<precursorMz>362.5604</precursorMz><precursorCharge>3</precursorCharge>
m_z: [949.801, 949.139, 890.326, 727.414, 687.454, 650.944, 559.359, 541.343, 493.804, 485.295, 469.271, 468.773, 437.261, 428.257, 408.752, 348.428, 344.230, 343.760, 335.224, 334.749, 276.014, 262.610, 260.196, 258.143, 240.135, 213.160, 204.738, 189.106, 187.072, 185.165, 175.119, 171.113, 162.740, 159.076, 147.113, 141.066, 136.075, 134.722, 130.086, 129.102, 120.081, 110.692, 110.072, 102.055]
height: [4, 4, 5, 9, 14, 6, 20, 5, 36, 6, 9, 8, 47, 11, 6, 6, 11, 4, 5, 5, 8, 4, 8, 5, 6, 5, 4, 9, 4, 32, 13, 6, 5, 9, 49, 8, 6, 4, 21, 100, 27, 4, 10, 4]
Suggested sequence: VLGEKGKNIK
Estimated probability: 99%
Elemental formula: C48H88N14O14; Theoretical neutral mass: 1084.6604 Da; Mass error: -1.0 ppm; Intensity explained: 70%; Bond coverage: 7 of 9; From protein: Pyruvate kinase PKM (PKM, P14618); Protein positions: 257-266; Measured neutral mass: 1084.659 Da; Order taken from the database: G6-N8
Explained peaks:
| m/z | ion |
|---|---|
| 102.06 | Imm-E |
| 129.10 | y1-H2O |
| 130.09 | y1-NH3 |
| 147.11 | y1 |
| 159.08 | int(GE-CO) |
| 171.11 | int(LG) |
| 185.17 | a2 |
| 187.07 | int(GE) |
| 213.16 | b2 |
| 240.14 | int(EK-H2O) |
| 258.14 | int(EK) |
| 260.20 | y2 |
| 344.23 | y6^2 |
| 408.75 | y7^2 |
| 428.26 | y8-H2O^2 |
| 437.26 | y8^2 |
| 485.30 | y9-NH3^2 |
| 493.80 | y9^2 |
| 559.36 | y5 |
| 687.45 | y6 |

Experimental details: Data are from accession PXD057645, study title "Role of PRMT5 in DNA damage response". The sample comes from Homo sapiens. Experimental condition: treatment: untreated. The protease here was trypsin. Fragmentation: HCD; instrument: Orbitrap Exploris 240.